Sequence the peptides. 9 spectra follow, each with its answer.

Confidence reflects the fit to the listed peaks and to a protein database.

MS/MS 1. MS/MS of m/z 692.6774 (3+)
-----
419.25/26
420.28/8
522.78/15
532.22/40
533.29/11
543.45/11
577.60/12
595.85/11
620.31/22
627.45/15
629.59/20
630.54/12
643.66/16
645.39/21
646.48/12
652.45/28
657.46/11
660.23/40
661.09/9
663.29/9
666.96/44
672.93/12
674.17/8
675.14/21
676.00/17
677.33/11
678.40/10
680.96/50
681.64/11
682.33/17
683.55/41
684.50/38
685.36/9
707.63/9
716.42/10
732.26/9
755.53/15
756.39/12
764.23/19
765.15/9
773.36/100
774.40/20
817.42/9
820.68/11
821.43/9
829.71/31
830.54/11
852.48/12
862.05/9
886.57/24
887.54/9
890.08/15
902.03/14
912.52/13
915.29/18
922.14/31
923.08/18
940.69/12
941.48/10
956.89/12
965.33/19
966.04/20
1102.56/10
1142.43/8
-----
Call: GSETNQDSATAQLQLINASK, high
Modifications: none
Formula: C84H142N26O35
Matched intensity: 37%
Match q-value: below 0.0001
Precursor neutral mass: 2075.010 Da
Identified fragments: 773.36: y(7), 532.22: y(5), 922.14: b(18)(2+), 829.71: b(16)(2+), 652.45: b(13)(2+), 419.25: y(4), 886.57: y(8), 645.39: y(6), 629.59: y(12)(2+), 774.40: y(7)+i, 902.03: y(17)(2+), 672.93: y(13)(2+), 595.85: b(12)(2+), 543.45: y(10)(2+), 533.29: y(5)+i, 716.42: b(14)(2+), 732.26: b(7), 887.54: y(8)+i, 420.28: y(4)+i

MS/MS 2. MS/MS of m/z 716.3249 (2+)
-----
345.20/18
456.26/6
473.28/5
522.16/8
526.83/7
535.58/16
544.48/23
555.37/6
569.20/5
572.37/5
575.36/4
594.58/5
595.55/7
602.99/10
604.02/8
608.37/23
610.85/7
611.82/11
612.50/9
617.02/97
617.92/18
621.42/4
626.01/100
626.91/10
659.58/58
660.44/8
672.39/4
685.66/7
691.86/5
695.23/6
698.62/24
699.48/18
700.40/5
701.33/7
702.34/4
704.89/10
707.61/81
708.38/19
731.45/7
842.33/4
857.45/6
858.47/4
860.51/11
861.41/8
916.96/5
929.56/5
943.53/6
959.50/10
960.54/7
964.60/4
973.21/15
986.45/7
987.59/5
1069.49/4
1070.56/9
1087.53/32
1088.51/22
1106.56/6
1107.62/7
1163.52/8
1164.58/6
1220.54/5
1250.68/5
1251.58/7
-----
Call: NPGGFVERETYY, fairly high
Modifications: none
Formula: C65H90N16O21
Matched intensity: 65%
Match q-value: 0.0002
Precursor neutral mass: 1430.635 Da
Identified fragments: 626.01: b(11)(2+), 617.02: b(11)-H2O(2+), 707.61: precursor-H2O(2+), 659.58: y(11)(2+), 1087.53: b(10), 544.48: b(10)(2+) or a(6), 1088.51: b(10)+i, 345.20: y(2), 860.51: y(6), 959.50: y(7), 1070.56: b(10)-NH3, 1163.52: y(9), 986.45: b(9), 610.85: y(10)(2+), 701.33: b(7), 731.45: y(5), 960.54: y(7)+i, 1164.58: y(9)+i, 1106.56: y(8), 555.37: b(6)-NH3, 456.26: b(5)-NH3, 857.45: b(8), 1220.54: y(10), 572.37: b(6), 987.59: b(9)+i, 473.28: b(5), 1250.68: b(11), 575.36: y(4), 1069.49: b(10)-H2O, 842.33: y(6)-H2O

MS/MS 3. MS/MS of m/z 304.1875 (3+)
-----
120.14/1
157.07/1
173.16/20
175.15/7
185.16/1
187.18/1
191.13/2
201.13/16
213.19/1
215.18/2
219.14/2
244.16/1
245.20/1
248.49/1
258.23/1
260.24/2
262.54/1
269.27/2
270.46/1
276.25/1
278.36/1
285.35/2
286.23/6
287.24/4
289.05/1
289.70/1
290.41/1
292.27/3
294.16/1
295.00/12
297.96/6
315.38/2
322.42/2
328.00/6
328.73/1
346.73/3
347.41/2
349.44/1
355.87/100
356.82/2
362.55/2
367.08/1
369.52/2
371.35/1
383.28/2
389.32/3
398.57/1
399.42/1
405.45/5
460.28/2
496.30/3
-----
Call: TVLTIAHR, fairly high or TVITIAHR, very low
Modifications: none
Formula: C40H71N13O11
Matched intensity: 69%
Precursor neutral mass: 909.541 Da
Identified fragments under the best match: 355.87: y(6)(2+), 173.16: a(2), 201.13: b(2), 295.00: y(2)-NH3, 175.15: y(1), 286.23: a(3), 405.45: y(7)(2+), 496.30: y(4), 383.28: y(3)

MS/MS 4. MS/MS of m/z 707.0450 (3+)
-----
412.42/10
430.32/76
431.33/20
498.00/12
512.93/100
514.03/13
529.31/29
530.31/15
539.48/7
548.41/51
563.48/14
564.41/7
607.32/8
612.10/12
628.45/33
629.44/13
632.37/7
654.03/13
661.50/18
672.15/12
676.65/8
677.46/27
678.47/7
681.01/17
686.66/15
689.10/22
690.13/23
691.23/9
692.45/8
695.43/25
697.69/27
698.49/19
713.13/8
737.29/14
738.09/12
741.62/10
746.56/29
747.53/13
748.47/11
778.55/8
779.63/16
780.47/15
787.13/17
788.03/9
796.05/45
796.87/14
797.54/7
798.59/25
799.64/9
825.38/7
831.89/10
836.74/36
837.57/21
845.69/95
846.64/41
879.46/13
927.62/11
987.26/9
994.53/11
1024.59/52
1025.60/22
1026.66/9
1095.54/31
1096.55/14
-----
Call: AAHNIGIAMDTPEGLVVPSVK, high
Modifications: none
Formula: C93H155N25O29S
Matched intensity: 64%
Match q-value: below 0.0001
Precursor neutral mass: 2118.113 Da
Identified fragments: 512.93: y(10)(2+), 845.69: b(17)(2+), 430.32: y(4), 1024.59: y(20)(2+) or y(10), 548.41: b(11)(2+), 796.05: b(16)(2+), 628.45: y(6), 1095.54: b(11), 746.56: b(15)(2+), 529.31: y(5), 677.46: b(7), 798.59: y(8), 690.13: b(14)(2+), 431.33: y(4)+i, 661.50: b(13)(2+), 787.13: b(16)-H2O(2+), 681.01: b(14)-H2O(2+), 686.66: y(13)(2+), 1096.55: b(11)+i, 563.48: y(11)(2+), 629.44: y(6)+i, 879.46: b(9), 498.00: b(10)(2+), 994.53: b(10), 927.62: y(9), 741.62: y(7), 987.26: b(20)(2+), 799.64: y(8)+i, 778.55: y(15)(2+), 539.48: b(11)-H2O(2+), 678.47: b(7)+i

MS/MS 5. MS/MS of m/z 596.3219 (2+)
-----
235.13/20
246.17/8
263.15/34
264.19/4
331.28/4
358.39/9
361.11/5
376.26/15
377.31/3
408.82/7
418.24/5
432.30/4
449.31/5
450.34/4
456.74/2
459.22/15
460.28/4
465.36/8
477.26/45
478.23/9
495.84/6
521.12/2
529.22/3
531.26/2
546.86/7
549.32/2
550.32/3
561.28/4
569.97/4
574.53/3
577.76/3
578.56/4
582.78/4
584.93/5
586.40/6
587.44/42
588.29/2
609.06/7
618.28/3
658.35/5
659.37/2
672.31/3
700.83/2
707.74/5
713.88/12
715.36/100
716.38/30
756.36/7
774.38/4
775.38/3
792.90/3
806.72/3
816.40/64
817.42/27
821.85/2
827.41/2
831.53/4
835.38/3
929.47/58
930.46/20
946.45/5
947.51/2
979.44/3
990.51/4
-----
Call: VYITPSIGDAR, high
Modifications: none
Formula: C53H86N14O17
Matched intensity: 79%
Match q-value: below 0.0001
Precursor neutral mass: 1190.629 Da
Identified fragments: 715.36: y(7), 816.40: y(8), 929.47: y(9), 477.26: b(4), 587.44: precursor-H2O(2+), 263.15: b(2), 716.38: y(7)+i, 817.42: y(8)+i, 235.13: a(2), 930.46: y(9)+i, 459.22: b(4)-H2O, 376.26: b(3), 478.23: b(4)+i, 358.39: y(7)(2+), 246.17: y(2), 465.36: y(9)(2+), 756.36: b(7)-H2O, 946.45: b(9), 418.24: y(4), 361.11: y(3), 449.31: a(4), 774.38: b(7), 831.53: b(8), 618.28: y(6), 377.31: b(3)+i, 531.26: y(5), 947.51: b(9)+i

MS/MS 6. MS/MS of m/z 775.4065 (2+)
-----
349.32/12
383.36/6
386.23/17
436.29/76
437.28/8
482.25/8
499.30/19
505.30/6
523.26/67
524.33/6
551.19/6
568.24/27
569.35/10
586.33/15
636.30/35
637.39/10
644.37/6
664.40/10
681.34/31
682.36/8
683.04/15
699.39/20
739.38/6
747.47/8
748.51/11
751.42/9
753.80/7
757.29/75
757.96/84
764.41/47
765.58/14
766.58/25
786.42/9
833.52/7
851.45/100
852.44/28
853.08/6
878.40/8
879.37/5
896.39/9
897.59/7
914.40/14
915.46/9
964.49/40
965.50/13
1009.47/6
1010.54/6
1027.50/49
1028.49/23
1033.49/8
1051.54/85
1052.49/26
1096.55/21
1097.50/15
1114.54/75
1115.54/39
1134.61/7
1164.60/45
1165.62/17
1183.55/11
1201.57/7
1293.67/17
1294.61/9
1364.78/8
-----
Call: NAAELSLSQISSTTK, high
Modifications: none
Formula: C64H112N18O26
Matched intensity: 80%
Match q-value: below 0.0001
Precursor neutral mass: 1548.798 Da
Identified fragments: 851.45: y(8), 1051.54: y(10), 436.29: y(4), 1114.54: b(11), 523.26: y(5), 1027.50: b(10), 764.41: y(7), 1164.60: y(11), 964.49: y(9), 1115.54: b(11)+i, 636.30: y(6), 681.34: b(7)-H2O, 852.44: y(8)+i, 568.24: b(6)-H2O, 1052.49: y(10)+i, 766.58: precursor-H2O(2+), 1028.49: b(10)+i, 1096.55: b(11)-H2O, 699.39: b(7), 499.30: b(5), 386.23: b(4), 1165.62: y(11)+i, 1293.67: y(12), 586.33: b(6), 683.04: y(13)(2+), 914.40: b(9), 765.58: y(7)+i, 965.50: y(9)+i, 349.32: y(3), 1183.55: b(12)-H2O, 569.35: b(6)-H2O+i, 637.39: y(6)+i, 915.46: b(9)+i, 1294.61: y(12)+i, 896.39: b(9)-H2O, 786.42: b(8), 437.28: y(4)+i, 747.47: y(7)-NH3, 1364.78: y(13), 1033.49: y(10)-H2O, 482.25: b(5)-NH3, 1201.57: b(12), 833.52: y(8)-H2O, 524.33: y(5)+i, 1009.47: b(10)-H2O, 505.30: y(5)-H2O

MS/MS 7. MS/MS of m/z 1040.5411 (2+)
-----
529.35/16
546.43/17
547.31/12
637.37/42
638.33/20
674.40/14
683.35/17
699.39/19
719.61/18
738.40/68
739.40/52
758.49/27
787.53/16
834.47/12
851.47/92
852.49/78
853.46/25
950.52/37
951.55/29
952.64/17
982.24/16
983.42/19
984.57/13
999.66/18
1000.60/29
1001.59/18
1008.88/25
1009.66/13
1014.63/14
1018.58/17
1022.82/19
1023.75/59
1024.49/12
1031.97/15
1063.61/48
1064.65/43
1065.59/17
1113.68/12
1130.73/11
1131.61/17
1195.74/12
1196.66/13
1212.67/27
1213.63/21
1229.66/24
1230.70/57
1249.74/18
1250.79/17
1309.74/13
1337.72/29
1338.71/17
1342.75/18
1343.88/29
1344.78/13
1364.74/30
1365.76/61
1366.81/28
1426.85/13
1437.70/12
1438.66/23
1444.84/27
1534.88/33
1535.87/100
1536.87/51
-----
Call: FANNVGIDSVLVLTGANTM[+15.9949]K, fairly high
Modifications: oxidation on M19
Formula: C90H150N24O30S
Matched intensity: 38%
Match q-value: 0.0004
Source protein: Phosphoglycolate phosphatase (CGI_10000993, K1PLM9)
Precursor neutral mass: 2079.068 Da
Identified fragments: 851.47: y(8), 738.40: y(7), 1063.61: y(10), 637.37: y(6), 950.52: y(9), 1534.88: y(15), 1364.74: y(13), 951.55: y(9)+i, 1000.60: b(10)-NH3, 1212.67: b(12)-NH3, 1229.66: b(12), 1213.63: b(12)-NH3+i, 638.33: y(6)+i, 699.39: b(7)-NH3, 1001.59: b(10)-NH3+i, 1342.75: b(13), 1249.74: y(12), 546.43: b(5), 1250.79: y(12)+i, 529.35: b(5)-NH3, 1426.85: b(14)-NH3, 834.47: y(8)-NH3, 1113.68: b(11)-NH3, 1130.73: b(11)

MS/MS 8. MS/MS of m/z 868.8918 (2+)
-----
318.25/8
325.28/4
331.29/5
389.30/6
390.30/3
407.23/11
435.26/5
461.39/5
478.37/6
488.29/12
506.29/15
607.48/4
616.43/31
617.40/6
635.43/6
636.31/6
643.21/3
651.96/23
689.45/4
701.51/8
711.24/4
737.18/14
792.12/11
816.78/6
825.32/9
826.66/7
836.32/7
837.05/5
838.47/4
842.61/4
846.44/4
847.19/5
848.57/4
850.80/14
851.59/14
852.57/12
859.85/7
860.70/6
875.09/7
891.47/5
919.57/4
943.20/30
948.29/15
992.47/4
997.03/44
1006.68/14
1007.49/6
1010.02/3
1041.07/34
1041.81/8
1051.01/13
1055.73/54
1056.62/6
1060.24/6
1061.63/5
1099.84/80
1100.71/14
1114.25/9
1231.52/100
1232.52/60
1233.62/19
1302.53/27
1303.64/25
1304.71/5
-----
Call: YTAVAPQDSDENDGVR, high
Modifications: none
Formula: C71H109N21O30
Matched intensity: 41%
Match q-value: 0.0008
Source protein: Uncharacterized protein (CGI_10026914, K1R908)
Precursor neutral mass: 1735.769 Da
Identified fragments: 1231.52: y(11), 1232.52: y(11)+i, 616.43: y(11)(2+), 1302.53: y(12), 1303.64: y(12)+i, 651.96: y(12)(2+), 506.29: b(5), 737.18: y(14)(2+), 488.29: b(5)-H2O, 407.23: a(4), 318.25: b(3)-H2O, 701.51: y(13)(2+), 859.85: precursor-H2O(2+), 478.37: a(5), 435.26: b(4), 891.47: y(8), 331.29: y(3), 846.44: b(8), 689.45: y(6)

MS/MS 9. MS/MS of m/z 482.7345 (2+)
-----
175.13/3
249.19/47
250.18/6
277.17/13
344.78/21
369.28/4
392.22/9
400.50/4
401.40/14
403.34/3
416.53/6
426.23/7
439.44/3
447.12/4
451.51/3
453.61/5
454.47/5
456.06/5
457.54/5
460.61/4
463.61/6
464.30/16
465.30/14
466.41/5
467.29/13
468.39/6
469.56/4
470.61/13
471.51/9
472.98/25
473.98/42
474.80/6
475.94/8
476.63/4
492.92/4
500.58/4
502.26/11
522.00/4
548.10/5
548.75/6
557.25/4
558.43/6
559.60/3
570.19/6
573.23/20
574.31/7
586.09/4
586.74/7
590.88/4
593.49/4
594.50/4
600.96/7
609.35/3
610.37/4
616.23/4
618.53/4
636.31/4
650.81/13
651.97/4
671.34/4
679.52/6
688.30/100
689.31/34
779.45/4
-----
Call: YIDFNHR, high
Modifications: none
Formula: C44H61N13O12
Matched intensity: 51%
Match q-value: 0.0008
Precursor neutral mass: 963.454 Da
Identified fragments: 688.30: y(5), 249.19: a(2), 473.98: precursor-H2O(2+), 689.31: y(5)+i, 344.78: y(5)(2+), 573.23: y(4), 401.40: y(6)(2+), 277.17: b(2), 392.22: b(3), 426.23: y(3), 574.31: y(4)+i, 671.34: y(5)-NH3, 636.31: b(5)-NH3, 175.13: y(1)

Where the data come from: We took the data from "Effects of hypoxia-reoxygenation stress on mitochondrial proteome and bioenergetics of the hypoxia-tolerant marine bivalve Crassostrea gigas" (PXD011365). Taxon: Magallana gigas. Digested with trypsin. Fragments were measured at unit resolution, so match them within 0.5 m/z.